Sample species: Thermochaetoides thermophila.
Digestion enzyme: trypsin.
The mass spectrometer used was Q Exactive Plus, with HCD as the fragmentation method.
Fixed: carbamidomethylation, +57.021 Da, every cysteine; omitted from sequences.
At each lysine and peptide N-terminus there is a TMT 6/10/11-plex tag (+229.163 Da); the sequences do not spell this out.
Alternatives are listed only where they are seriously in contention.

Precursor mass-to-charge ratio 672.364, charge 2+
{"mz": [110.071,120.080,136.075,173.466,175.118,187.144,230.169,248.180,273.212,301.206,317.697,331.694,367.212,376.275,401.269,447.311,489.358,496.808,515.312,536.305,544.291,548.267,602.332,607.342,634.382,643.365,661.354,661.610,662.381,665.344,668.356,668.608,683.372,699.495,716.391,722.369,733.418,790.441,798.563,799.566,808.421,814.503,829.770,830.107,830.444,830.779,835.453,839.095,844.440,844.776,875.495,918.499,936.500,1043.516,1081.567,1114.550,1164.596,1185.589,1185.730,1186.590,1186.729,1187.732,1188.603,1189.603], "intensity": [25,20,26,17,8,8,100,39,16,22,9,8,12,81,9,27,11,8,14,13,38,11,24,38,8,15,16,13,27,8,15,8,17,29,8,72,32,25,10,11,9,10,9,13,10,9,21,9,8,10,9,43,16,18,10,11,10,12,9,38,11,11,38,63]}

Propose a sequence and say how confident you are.
ASCIFCK, 99%

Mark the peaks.
imm F = 120.080, tag ion = 230.169, a1 = 273.212, b1 = 301.206, y1 = 376.275, y2 = 536.305, b3 = 548.267, b4 = 661.354, y3 = 683.372, b5 = 808.421, y6 = 1043.516

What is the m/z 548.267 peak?
For m/z 548.267, the assignment is b3: the first 3 residues (ASC), charge 1+.

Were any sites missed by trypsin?
Missed sites: 0.

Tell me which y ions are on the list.
y1, y2, y3 and y6.

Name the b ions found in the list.
b1, b3, b4 and b5.